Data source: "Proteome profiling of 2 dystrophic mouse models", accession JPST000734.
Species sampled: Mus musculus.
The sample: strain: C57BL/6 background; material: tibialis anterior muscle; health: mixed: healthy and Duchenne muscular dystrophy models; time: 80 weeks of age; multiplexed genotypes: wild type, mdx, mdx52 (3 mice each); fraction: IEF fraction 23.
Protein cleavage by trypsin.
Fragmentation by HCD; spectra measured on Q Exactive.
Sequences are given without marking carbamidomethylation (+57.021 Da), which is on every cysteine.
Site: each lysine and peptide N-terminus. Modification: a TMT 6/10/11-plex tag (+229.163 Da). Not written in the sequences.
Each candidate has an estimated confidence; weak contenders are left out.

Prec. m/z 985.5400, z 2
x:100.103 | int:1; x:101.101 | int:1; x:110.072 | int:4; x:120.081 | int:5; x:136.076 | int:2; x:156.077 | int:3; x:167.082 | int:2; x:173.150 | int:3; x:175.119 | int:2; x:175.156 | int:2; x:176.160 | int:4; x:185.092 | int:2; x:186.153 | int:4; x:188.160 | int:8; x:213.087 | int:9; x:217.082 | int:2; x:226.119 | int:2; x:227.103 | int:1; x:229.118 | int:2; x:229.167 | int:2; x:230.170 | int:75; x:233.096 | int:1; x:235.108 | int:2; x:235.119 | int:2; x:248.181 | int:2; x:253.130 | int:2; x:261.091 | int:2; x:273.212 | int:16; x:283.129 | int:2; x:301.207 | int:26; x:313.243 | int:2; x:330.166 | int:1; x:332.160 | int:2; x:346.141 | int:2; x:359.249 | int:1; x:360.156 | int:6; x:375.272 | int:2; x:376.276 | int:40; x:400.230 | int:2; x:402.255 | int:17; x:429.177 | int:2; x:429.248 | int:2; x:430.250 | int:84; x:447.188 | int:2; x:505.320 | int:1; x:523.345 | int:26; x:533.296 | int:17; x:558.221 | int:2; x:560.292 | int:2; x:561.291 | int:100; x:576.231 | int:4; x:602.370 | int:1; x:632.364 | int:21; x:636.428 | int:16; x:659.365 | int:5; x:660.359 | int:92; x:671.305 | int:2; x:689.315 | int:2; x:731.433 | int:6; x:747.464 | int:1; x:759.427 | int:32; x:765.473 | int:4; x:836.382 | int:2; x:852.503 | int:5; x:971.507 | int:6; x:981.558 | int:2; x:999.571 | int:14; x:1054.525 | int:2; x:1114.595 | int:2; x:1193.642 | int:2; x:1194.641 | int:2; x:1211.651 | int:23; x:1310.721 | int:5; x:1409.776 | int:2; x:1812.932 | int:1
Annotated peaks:
  376.276 y1
  523.345 y2
  636.428 y3
  765.473 y4
  852.503 y5
  999.571 y6
  1114.595 y7
  1211.651 y8
  1310.721 y9
  1409.776 y10
  301.207 b1
  430.250 b2
  561.291 b3
  660.359 b4
  759.427 b5
  971.507 b7
  359.249 y1-NH3
  747.464 y4-H2O
  981.558 y6-H2O
  1193.642 y8-H2O
  273.212 a1
  402.255 a2
  533.296 a3
  632.364 a4
  731.433 a5
  185.092 PD-CO internal
  213.087 PD internal
  217.082 SE internal
  233.096 EM-CO internal
  235.108 FS internal
  261.091 EM internal
  330.166 SEL internal
  360.156 EMV internal
  447.188 PDFS internal
  576.231 PDFSE internal
  689.315 PDFSEL internal
  120.081 immonium F
  230.170 cleaved tag
  1194.641 y8-H2O isotope
Top hit: AEMVVPDFSELFK
Posterior probability: 0.99
PTMs: only the fixed ones
Monoisotopic mass: 1969.0636 Da
Precursor error: +0.9 ppm
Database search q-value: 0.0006